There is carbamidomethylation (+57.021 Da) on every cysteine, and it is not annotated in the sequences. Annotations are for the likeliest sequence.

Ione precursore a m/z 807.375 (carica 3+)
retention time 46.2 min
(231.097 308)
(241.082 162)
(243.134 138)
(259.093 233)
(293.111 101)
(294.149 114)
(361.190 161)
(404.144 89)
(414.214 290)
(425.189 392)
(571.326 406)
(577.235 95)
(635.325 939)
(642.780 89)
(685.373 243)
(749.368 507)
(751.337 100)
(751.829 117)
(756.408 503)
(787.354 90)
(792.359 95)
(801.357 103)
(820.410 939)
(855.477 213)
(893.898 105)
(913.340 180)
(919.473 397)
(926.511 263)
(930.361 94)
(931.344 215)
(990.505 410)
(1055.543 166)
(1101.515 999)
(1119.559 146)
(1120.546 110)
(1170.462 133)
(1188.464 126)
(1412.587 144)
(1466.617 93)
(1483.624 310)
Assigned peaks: 294.149 (y2) | 425.189 (y3) | 635.325 (y5) | 749.368 (y6) | 820.410 (y7) | 919.473 (y8) | 990.505 (y9) | 1119.559 (y10) | 259.093 (b2) | 931.344 (b7) | 361.190 (y3-64) | 571.326 (y5-64) | 685.373 (y6-64) | 756.408 (y7-64) | 855.477 (y8-64) | 926.511 (y9-64) | 241.082 (b2-18) | 404.144 (b3-18) | 913.340 (b7-18) | 1170.462 (b9-18) | 1412.587 (b11-18) | 1483.624 (b12-18) | 231.097 (a2) | 243.134 (int EL) | 293.111 (int EY)
Assignment: EEYEDHQKELEAVANPIMM(ox)K
Posterior probability: 85%
Alternatives: EEYEDHQKELEAVANPIM(ox)MK - 15%
Modifications: oxidation on M19; Molecular formula: C103H162N26O37S2; Share of listed intensity explained: 74%; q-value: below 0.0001; From protein: Heat shock protein 70 (SMACR_08900, A0A8S8ZGZ7); Protein's organism: Sordaria macrospora; Measured neutral mass: 2419.103 Da; Residues the ladder does not order: Y3-Q7, K8-L10, P16-I17, M19-K20

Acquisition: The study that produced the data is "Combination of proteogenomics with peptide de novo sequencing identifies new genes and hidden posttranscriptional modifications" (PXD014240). The sample comes from Sordaria macrospora. Sample conditions: strain: R19027 (wild type); genotype: wild type; genome: PRJNA391581; material: mycelium; time: 7 days; medium: BMM liquid medium; method: trypsin digestion, pH 8. Protein cleavage by trypsin.